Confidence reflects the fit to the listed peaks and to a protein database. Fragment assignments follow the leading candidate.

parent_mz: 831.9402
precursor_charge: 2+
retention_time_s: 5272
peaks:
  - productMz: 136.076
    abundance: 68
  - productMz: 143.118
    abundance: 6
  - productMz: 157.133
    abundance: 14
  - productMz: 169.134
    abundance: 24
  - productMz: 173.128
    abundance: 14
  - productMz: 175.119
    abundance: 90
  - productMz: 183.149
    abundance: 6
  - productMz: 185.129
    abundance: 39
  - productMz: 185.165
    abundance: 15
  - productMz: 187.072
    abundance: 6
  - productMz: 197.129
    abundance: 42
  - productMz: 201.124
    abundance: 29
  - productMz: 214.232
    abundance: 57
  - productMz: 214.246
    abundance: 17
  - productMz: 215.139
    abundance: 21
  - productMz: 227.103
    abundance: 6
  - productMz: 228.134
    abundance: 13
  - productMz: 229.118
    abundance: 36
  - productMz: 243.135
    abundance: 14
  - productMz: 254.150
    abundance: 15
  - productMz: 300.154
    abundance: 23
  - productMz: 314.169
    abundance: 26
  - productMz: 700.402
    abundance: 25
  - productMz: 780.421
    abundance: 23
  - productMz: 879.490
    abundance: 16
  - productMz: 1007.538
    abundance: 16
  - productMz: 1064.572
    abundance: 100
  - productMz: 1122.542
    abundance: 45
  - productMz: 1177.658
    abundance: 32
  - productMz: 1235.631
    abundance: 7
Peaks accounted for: 175.119 = y1 +R, 780.421 = y6, 879.490 = y7 +V, 1007.538 = y8 +Q, 1064.572 = y9 +G, 1177.658 = y10 +L, 229.118 = b2 +LD, 300.154 = b3 +A, 201.124 = a2, 187.072 = int(DA), 197.129 = int(LT-H2O), 215.139 = int(LT), 228.134 = int(QV), 243.135 = int(EL), 136.076 = Y immonium
Candidate sequences: {"LDAGELGQVYQ[+0.9840]VLTR": "75%", "LDAGELGEVYQVLTR": "15%"}
The fragments do not clearly separate these candidates.
Measured neutral mass: 1661.866 Da

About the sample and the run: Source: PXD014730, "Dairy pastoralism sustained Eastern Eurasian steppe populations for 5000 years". Recorded for this sample: organism: Homo sapiens (ancient); material: dental calculus; extract: demineralized, SP3 protein extraction. Enzyme: trypsin. The instrument was Q Exactive.